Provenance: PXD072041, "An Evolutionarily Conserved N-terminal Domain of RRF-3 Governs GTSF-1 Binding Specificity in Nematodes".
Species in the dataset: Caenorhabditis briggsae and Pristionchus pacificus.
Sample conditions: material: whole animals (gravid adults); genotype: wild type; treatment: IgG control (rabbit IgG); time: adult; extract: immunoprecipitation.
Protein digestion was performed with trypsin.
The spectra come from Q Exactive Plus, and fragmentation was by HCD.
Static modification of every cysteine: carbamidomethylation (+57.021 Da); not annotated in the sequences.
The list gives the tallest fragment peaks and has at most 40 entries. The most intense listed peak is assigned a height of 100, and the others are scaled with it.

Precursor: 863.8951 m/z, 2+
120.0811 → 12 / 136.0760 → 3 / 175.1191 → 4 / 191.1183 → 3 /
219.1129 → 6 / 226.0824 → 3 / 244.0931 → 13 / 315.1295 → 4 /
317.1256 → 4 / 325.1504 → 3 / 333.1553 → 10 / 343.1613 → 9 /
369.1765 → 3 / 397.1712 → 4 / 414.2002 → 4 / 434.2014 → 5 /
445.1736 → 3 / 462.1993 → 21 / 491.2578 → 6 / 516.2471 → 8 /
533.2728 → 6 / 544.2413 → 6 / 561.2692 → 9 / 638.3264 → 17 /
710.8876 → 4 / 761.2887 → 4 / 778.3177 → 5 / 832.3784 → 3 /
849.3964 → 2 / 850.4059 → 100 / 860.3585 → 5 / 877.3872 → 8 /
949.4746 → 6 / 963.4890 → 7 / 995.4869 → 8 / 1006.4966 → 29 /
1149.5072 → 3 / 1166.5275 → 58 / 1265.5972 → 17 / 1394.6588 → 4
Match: FANEVCGVPDFGTTGR
How sure: 0.99
Chemical formula: C74H111N21O25S | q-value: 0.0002 | Measured neutral mass: 1725.776 Da
Ion assignments: 120.0811 F immonium; 175.1191 y1; 191.1183 a2; 219.1129 b2; 226.0824 internal-NE-18; 244.0931 internal-NE; 315.1295 internal-ANE; 317.1256 internal-VCG; 325.1504 internal-NEV-18; 333.1553 b3; 343.1613 internal-NEV; 369.1765 internal-GVPD; 414.2002 internal-ANEV; 434.2014 a4; 445.1736 b4-17; 462.1993 b4; 491.2578 y5; 533.2728 a5; 544.2413 b5-17; 561.2692 b5; 638.3264 y6; 761.2887 b7-17; 778.3177 b7; 849.3964 a8; 850.4059 y8; 860.3585 b8-17; 877.3872 b8; 949.4746 y9; 1006.4966 y10; 1149.5072 y11-17; 1166.5275 y11; 1265.5972 y12